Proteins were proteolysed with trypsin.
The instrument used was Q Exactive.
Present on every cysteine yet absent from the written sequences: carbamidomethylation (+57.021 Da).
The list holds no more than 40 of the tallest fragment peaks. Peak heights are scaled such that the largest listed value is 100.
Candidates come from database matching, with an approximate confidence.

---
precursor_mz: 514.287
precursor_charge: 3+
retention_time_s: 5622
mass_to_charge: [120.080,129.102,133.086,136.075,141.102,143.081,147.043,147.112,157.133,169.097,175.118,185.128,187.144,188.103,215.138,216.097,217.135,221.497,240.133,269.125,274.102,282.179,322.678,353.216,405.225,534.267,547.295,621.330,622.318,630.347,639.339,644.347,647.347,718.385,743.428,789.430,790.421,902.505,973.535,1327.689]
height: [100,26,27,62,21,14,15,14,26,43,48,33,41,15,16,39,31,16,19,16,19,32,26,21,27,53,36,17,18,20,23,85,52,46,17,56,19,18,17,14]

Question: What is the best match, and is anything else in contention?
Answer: NTAPAIALAALEVMR (99%)

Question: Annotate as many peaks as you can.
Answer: 175.118 y1, 188.103 a2, 216.097 b2, 240.133 int(APA), 269.125 b3-H2O, 282.179 int(PAI), 353.216 int(APAI), 405.225 y3, 534.267 y4, 621.330 b7-H2O, 622.318 b7-NH3, 639.339 b7, 647.347 y5, 718.385 y6, 789.430 y7, 902.505 y8, 973.535 y9

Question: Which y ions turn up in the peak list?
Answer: y1, y3, y4, y5, y6, y7, y8 and y9.

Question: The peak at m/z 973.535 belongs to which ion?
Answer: m/z 973.535 is labelled y9, which refers to the last 9 residues (ALAALEVMR), charge 1+.

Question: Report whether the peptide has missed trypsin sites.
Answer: Missed cleavages: none.